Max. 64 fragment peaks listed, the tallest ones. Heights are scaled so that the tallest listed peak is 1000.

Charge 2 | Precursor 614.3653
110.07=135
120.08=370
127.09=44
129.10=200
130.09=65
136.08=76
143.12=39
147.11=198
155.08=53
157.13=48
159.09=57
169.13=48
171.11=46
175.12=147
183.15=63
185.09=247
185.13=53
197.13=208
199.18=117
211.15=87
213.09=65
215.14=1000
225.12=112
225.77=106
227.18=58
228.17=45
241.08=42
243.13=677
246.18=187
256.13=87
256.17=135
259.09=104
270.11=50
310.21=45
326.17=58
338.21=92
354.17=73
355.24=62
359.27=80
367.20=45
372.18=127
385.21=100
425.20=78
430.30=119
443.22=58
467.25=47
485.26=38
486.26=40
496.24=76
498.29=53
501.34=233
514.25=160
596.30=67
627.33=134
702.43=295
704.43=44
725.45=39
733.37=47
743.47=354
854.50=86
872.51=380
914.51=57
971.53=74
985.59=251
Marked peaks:
215.14 a2
243.13 b2
872.51 y8
743.47 y7
985.59 y9
501.34 y5
129.10 y1-H2O
147.11 y1
246.18 y2
256.17 int(IAA)
372.18 int(LEE)
430.30 y4
199.18 int(LL-CO)
225.12 b2-H2O
259.09 int(EE)
385.21 int(EIAA)
338.21 b3-H2O
854.50 y8-H2O
359.27 y3
354.17 int(LEE-H2O)
596.30 b5-H2O
130.09 y1-NH3
443.22 int(EEIA)
227.18 int(LL)
185.13 int(IA)
157.13 int(IA-CO)
467.25 b4-H2O
228.17 y2-H2O
241.08 int(EE-H2O)
725.45 y7-H2O
485.26 b4
Top hit: ELLEEIAAIVK
Confidence: high, 99%
Modifications: none | Molecular formula: C56H98N12O18 | Mass error: +3.1 ppm | Explained intensity: 62% | Bond coverage: 8 of 10 | Stretches of unproven order: E1-L2, E5-I6

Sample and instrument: Material from Triticum aestivum was analysed. The sample: material: protoplasts; genotype: transient expression of TaSGT1-GFP; treatment: bait TaSGT1-GFP; time: 16 h after transfection; extract: immunoprecipitation eluate. The proteins were cleaved with trypsin. Acquired with HCD fragmentation.